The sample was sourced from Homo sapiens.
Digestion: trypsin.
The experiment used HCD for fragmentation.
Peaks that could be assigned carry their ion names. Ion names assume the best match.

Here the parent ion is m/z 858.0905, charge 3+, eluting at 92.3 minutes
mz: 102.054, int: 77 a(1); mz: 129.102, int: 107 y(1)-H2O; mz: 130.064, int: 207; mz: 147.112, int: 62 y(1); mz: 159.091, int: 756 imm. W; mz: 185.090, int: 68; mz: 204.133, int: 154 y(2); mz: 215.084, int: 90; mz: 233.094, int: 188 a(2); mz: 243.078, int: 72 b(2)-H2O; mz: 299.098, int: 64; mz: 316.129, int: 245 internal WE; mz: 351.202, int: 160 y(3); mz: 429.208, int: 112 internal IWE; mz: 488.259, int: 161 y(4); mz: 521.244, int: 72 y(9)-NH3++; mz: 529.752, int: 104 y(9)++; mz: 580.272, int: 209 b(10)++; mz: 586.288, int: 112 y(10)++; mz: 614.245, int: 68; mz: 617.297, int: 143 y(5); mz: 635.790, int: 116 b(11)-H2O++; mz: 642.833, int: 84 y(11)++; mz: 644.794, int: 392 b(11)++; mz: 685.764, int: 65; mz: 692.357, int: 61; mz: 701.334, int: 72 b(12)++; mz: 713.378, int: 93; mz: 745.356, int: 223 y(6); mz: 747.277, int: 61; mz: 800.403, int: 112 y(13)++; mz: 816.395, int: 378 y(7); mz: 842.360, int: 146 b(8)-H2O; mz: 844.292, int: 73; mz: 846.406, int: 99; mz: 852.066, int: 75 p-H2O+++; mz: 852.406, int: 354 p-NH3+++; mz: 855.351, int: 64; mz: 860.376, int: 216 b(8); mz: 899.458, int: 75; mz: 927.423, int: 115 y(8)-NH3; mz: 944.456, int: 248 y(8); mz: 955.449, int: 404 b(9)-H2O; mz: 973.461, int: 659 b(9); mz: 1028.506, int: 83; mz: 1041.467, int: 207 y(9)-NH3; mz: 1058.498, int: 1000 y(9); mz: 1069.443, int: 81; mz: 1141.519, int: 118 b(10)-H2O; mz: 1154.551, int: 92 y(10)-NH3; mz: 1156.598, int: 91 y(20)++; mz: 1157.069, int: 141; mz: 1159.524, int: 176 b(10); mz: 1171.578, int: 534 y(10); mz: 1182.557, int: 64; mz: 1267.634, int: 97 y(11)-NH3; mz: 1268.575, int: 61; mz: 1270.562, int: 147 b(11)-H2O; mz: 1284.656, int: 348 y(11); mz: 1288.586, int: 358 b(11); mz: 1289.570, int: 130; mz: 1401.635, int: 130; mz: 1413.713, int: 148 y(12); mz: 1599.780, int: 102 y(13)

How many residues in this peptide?
It contains 22 residues.

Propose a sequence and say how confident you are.
[+42.0106]-SMGGKEDLIWELLNQAQEHFGK, 99%

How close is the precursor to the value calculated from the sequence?
Compared with the calculated m/z (858.0882), the error amounts to +2.7 ppm.

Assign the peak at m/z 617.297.
At m/z 617.297: y(5), corresponding to the last 5 residues (EHFGK), charge 1+.